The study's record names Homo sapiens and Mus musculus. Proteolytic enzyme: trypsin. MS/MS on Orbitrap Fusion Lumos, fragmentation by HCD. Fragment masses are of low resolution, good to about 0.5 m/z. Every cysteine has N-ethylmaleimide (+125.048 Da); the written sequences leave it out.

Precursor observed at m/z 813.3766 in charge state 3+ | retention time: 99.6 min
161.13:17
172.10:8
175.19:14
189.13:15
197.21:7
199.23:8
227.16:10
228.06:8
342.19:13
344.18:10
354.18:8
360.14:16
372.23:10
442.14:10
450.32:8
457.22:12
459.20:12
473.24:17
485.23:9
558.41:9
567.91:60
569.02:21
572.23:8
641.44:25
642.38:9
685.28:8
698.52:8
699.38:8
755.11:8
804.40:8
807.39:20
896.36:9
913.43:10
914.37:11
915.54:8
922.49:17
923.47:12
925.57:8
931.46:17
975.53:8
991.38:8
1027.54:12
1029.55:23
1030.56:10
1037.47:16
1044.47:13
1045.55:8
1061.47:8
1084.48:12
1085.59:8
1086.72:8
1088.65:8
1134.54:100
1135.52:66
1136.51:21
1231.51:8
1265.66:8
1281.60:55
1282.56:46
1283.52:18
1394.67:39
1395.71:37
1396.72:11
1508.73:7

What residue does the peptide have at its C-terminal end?
It is arginine (R).

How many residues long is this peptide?
Number of residues: 20.

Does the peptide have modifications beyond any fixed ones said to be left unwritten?
No, nothing to report.

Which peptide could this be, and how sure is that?
#1 TSGNVEDDLIIFPDDCEFKR: very strong

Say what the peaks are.
161.13 is a2+; 172.10 is b2-NH3+; 175.19 is y1+; 189.13 is b2+; 342.19 is b4-H2O+; 360.14 is b4+; 442.14 is b5-NH3+; 450.32 is y3+; 459.20 is b5+; 567.91 is y8++; 641.44 is y9++; 685.28 is b7-H2O+; 807.39 is y5+; 913.43 is b9-H2O+; 914.37 is b9-NH3+; 915.54 is b9-NH3+ iso1; 922.49 is y6+; 923.47 is y6+ iso1; 931.46 is b9+; 1027.54 is b10-NH3+; 1037.47 is y7+; 1044.47 is b10+; 1045.55 is b10+ iso1; 1134.54 is y8+; 1135.52 is y8+ iso1; 1281.60 is y9+; 1282.56 is y9+ iso1; 1394.67 is y10+; 1395.71 is y10+ iso1

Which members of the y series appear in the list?
y1, y3, y5, y6, y7, y8, y9 and y10.

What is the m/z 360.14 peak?
Ion b4+ is the peak at m/z 360.14: the first 4 residues (TSGN), charge 1+.

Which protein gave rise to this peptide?
Proteasomal ubiquitin receptor ADRM1 (ADRM1, Q16186, Homo sapiens), residues 65 to 84.

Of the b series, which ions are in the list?
b2, b4, b5, b9 and b10.